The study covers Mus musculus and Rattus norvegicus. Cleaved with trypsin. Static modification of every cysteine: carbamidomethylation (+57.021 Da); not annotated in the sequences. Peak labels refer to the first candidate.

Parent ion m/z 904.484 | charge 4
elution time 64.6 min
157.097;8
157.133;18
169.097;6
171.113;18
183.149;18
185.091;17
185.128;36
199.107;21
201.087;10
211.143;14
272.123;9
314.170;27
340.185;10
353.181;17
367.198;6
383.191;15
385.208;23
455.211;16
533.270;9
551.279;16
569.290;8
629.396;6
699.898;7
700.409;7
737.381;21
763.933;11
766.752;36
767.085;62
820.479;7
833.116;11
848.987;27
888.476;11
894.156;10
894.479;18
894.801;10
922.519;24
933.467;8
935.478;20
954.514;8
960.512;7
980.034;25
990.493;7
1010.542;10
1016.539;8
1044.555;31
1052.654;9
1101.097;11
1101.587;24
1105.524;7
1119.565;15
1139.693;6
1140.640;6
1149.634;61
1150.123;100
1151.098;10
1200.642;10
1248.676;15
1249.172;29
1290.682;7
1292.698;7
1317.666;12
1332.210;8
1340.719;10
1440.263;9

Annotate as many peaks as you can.
157.10: PS-CO internal
157.13: a2+
169.10: AP internal
171.11: GL internal
183.15: PL-CO internal
185.09: PS internal
185.13: b2+
199.11: PT internal
201.09: AE internal
211.14: PL internal
272.12: AEA internal
314.17: b3+
340.19: PLE internal
353.18: APSP internal
367.20: b4-H2O+
383.19: PTPS internal
385.21: b4+
455.21: PLED internal
551.28: b6-H2O+
569.29: b6+
629.40: y6+
699.90: y14++
700.41: y14++ 13C
737.38: b8+
763.93: y15++
766.75: y22+++
767.09: y22+++ 13C
820.48: y16++
848.99: y17++
922.52: y18++
935.48: b10+
980.03: y19++
1044.56: y20++
1052.65: y10+
1101.10: y21++
1101.59: y21++ 13C
1119.57: b12+
1139.69: y11+
1149.63: y22++
1150.12: y22++ 13C
1248.68: y24++
1249.17: y24++ 13C
1317.67: b14+
1332.21: y26-NH3++
1340.72: y26++

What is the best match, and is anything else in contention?
* LAEAPSPAPTPSPTPLEDFGLQTSASPGRLPLSGKK - firm

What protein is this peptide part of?
Protein scribble homolog (Scrib, Q80U72, Mus musculus), residues 1546 to 1581.